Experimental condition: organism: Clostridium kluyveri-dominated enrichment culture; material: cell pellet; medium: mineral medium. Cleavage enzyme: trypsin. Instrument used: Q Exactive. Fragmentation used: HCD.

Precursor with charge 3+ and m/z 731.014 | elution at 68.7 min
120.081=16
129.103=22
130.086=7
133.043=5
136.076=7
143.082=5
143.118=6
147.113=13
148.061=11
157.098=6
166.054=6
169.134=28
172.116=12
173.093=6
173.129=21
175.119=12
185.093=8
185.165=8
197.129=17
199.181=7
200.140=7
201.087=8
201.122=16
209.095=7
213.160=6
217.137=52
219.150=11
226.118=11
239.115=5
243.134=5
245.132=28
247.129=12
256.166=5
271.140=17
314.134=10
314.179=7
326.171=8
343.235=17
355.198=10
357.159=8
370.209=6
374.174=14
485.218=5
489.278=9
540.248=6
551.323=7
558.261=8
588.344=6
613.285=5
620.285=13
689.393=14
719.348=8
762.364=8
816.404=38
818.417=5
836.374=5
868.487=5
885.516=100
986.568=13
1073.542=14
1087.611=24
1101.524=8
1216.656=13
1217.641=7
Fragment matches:
- y7, 816.404
- y1-H2O, 129.103
- b3, 271.140
- y10, 1073.542
- y5, 620.285
- y1, 147.113
- y6, 719.348
- y1-NH3, 130.086
- b4, 370.209
- immonium C(cam), 133.043
- b2, 143.082
Top hit: AAQVMM(ox)ENNIGSLPVC(cam)QQGK - 0.50; AAQVM(ox)MENNIGSLPVC(cam)QQGK - 0.40